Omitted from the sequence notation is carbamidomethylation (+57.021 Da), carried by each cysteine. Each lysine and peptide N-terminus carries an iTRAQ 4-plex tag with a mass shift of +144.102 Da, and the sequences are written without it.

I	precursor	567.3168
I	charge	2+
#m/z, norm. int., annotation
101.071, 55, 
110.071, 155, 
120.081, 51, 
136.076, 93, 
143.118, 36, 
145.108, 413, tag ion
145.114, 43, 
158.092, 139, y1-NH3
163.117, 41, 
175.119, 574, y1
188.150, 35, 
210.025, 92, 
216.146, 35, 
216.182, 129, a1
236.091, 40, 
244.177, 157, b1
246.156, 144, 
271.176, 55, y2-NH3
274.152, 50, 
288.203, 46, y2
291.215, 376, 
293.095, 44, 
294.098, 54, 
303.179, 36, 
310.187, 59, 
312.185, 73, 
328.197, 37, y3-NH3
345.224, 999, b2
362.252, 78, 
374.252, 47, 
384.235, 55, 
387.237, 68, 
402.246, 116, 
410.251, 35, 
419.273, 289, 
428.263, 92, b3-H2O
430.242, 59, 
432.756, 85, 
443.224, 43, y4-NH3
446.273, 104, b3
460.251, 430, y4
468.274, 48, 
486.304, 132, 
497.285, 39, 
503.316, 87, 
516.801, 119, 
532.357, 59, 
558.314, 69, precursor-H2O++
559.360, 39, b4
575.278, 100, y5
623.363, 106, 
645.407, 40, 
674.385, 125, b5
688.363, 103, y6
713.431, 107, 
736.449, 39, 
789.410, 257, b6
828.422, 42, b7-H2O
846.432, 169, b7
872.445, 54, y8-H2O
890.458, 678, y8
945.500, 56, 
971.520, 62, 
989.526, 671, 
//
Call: VTTLDN[Deamidated]GLR
ID confidence: 99%
Competing matches: none
Intensity explained: 55%
Backbone bonds with an ion: 8 of 8
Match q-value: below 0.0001
From protein: Mitochondrial-processing peptidase subunit alpha (Pmpca, Q9DC61)
Protein positions: 68-76

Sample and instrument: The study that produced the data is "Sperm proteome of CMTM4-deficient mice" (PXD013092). The sample under study is from Mus musculus. Enzyme: trypsin. Note that the instrument was Q Exactive.